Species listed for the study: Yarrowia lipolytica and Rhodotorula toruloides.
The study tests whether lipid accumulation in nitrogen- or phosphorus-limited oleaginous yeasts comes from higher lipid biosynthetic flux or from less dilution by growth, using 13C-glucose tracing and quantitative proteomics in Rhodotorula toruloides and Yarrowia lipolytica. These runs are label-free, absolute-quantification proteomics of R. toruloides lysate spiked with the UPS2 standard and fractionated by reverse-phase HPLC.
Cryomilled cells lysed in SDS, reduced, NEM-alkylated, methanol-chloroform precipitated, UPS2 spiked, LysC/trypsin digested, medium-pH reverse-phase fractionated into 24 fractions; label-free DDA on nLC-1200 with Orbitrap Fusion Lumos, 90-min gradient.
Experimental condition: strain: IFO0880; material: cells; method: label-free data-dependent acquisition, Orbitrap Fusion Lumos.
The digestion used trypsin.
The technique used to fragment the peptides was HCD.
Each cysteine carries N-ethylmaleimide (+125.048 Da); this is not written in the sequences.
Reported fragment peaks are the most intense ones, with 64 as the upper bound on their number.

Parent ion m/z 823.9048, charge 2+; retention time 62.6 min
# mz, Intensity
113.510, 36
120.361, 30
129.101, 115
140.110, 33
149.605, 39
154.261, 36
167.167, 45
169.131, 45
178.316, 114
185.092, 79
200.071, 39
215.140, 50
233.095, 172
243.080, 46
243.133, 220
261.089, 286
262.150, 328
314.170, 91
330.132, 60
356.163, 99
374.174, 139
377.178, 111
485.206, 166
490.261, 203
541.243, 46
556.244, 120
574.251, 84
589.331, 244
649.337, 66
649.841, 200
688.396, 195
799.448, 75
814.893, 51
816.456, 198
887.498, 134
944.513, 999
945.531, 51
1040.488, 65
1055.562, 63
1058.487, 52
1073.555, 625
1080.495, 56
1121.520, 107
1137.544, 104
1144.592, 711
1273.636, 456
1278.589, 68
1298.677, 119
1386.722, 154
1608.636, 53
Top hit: EMLEAEGAQVVLDSR 0.99
Modified residues: none; Theoretical neutral mass: 1645.7981 Da; Explained intensity: 77%; Backbone bonds with an ion: 12 of 14; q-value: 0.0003; Precursor neutral mass: 1645.795 Da; Order taken from the database: E1-M2, S14-R15
Marked peaks:
215.140: LE-CO internal
233.095: a2
243.080: b2-H2O
243.133: LE internal
261.089: b2
262.150: y2
314.170: LEA internal
356.163: b3-H2O
374.174: b3
377.178: y3
485.206: b4-H2O
490.261: y4
556.244: b5-H2O
574.251: b5
589.331: y5
688.396: y6
814.893: precursor-H2O²⁺
816.456: y7
887.498: y8
944.513: y9
1058.487: b10
1073.555: y10
1144.592: y11
1273.636: y12
1386.722: y13